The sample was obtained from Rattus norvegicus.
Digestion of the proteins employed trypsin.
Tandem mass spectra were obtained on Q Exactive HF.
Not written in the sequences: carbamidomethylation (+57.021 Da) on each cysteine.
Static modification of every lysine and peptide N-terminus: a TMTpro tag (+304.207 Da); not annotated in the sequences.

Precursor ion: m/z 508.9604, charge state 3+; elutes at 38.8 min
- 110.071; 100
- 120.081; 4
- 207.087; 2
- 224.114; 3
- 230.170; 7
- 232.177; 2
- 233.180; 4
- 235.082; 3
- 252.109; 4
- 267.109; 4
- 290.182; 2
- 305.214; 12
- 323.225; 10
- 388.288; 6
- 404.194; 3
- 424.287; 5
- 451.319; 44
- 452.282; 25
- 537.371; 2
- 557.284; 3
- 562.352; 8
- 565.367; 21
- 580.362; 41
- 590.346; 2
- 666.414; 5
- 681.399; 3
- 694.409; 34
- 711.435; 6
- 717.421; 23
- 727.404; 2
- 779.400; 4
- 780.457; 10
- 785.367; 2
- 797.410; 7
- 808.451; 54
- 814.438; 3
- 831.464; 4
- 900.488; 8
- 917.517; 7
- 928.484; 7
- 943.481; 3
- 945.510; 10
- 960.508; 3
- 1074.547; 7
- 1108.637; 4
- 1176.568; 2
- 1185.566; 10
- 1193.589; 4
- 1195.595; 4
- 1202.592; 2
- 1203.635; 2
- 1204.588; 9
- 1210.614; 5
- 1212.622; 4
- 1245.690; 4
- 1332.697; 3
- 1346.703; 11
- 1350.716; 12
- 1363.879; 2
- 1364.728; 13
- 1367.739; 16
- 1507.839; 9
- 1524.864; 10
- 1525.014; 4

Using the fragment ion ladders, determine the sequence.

Since the precursor at m/z 508.9604 has charge 3+, its neutral mass is 1523.859 Da.

y ions: C-terminus first, starting mass water plus a proton (19.018):
y1 451.319: +432.301 = K(+304.21)
y2 580.362: +129.043 = E
y3 717.421: +137.059 = H
y4 831.464: +114.043 = N
y5 960.508: +129.044 = E
MH+ exceeds the last y ion by 564.36, corresponding to a gap, perhaps F + L/I, after taking off the terminal +304.21

b ions in order from the N-terminus, measured from a proton (1.007):
b1 452.282: +451.275 = F with the terminal +304.21
b2 565.367: +113.085 = L/I
b3 694.409: +129.042 = E
b4 808.451: +114.042 = N
b5 945.510: +137.059 = H
b6 1074.547: +129.037 = E
The gap from the last b ion to the whole peptide (MH+, less water) is 432.31, which corresponds to K(+304.21)

With a calculated mass of 1523.859 Da, FLENHEK is the matched peptide. Caveat: nothing in these steps tells L from I.

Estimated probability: 99%
Peak identities:
  451.319 y1
  580.362 y2
  717.421 y3
  831.464 y4
  960.508 y5
  452.282 b1
  565.367 b2
  694.409 b3
  808.451 b4
  945.510 b5
  1074.547 b6
  562.352 y2-H2O
  814.438 y4-NH3
  943.481 y5-NH3
  928.484 b5-NH3
  424.287 a1
  537.371 a2
  666.414 a3
  780.457 a4
  917.517 a5
  1524.864 prec
  224.114 internal-NH-CO
  252.109 internal-NH
  267.109 internal-HE
  110.071 Imm-H
  120.081 Imm-F
  305.214 cleaved tag